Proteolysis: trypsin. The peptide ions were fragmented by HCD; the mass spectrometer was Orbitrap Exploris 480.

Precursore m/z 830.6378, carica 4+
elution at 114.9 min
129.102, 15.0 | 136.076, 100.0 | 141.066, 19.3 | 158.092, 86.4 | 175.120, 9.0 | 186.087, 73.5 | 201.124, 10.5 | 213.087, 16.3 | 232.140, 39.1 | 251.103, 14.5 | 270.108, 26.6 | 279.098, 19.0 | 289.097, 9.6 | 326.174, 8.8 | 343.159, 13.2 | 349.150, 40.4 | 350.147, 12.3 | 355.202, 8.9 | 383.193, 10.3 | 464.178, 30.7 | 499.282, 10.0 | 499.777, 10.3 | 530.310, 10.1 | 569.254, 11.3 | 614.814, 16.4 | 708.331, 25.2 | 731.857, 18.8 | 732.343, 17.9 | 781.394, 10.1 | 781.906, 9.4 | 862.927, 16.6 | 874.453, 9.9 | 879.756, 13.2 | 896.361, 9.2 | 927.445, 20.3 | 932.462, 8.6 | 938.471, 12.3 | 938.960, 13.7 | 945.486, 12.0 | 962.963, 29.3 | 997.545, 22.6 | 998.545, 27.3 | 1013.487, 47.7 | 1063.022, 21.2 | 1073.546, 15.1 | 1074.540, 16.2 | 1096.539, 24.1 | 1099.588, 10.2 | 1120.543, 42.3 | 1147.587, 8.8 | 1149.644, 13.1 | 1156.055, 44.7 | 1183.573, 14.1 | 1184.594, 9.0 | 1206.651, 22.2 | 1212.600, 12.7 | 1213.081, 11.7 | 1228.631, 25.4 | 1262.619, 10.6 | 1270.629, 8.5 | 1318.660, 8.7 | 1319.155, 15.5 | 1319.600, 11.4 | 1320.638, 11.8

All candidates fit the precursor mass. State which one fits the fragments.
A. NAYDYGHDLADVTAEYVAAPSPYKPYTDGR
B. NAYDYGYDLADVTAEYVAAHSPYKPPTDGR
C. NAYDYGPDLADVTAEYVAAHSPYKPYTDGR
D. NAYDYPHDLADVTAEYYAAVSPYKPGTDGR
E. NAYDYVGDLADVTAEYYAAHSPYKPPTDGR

Option C: NAYDYGPDLADVTAEYVAAHSPYKPYTDGR.

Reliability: 99%
Matched peaks: 136.076 = imm Y | 158.092 = a2 | 175.120 = y1 | 186.087 = b2 | 201.124 = int VT | 213.087 = int PD | 232.140 = y2 | 251.103 = int YD-CO | 270.108 = int GPD | 279.098 = int YD | 326.174 = int PDL | 349.150 = b3 | 383.193 = int GPDL | 464.178 = b4 | 708.331 = y6 | 731.857 = y13++ | 781.394 = y14++ | 862.927 = y15++ | 927.445 = y16++ | 962.963 = y17++ | 1013.487 = y18++ | 1063.022 = y19++ | 1096.539 = y9 | 1120.543 = y20++ | 1156.055 = y21++ | 1183.573 = y10 | 1212.600 = y22++ | 1320.638 = y11